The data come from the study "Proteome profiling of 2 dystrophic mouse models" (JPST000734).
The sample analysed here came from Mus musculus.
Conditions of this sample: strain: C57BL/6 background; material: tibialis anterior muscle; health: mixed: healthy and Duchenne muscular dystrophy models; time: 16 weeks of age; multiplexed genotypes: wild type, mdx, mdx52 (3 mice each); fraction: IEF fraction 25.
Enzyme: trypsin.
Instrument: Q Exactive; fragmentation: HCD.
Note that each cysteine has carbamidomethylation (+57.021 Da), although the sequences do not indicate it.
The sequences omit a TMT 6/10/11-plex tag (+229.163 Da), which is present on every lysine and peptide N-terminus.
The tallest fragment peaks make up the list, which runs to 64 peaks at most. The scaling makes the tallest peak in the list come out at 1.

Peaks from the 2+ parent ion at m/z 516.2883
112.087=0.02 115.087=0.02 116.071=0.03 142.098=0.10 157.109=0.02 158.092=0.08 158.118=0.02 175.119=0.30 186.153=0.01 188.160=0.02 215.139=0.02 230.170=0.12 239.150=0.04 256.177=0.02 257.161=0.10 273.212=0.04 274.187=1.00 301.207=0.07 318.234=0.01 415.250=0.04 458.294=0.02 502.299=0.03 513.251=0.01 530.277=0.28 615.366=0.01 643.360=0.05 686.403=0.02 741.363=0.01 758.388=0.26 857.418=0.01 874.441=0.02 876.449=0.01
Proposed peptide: ANDLDVR
Certainty: firm
Other candidates: none
Calculated monoisotopic mass: 1030.5610 Da
Mass error: +1.0 ppm
Share of listed intensity explained: 88%
Backbone bonds with an ion: 6 of 6
Protein: Transcription factor EB (Tfeb, Q9R210)
Residues: 264-270
Residues the ladder does not order: none
Matched peaks:
112.087=0.02 [imm(R-NH3)] 115.087=0.02 [n/a] 116.071=0.03 [n/a] 142.098=0.10 [n/a] 157.109=0.02 [y1-H2O] 158.092=0.08 [y1-NH3] 158.118=0.02 [n/a] 175.119=0.30 [y1] 186.153=0.01 [n/a] 188.160=0.02 [n/a] 215.139=0.02 [n/a] 230.170=0.12 [cleaved tag] 239.150=0.04 [n/a] 256.177=0.02 [y2-H2O] 257.161=0.10 [y2-NH3] 273.212=0.04 [a1] 274.187=1.00 [y2] 301.207=0.07 [b1] 318.234=0.01 [n/a] 415.250=0.04 [b2] 458.294=0.02 [n/a] 502.299=0.03 [y4] 513.251=0.01 [b3-NH3] 530.277=0.28 [b3] 615.366=0.01 [a4] 643.360=0.05 [b4] 686.403=0.02 [n/a] 741.363=0.01 [b5-NH3] 758.388=0.26 [b5] 857.418=0.01 [n/a] 874.441=0.02 [n/a] 876.449=0.01 [n/a]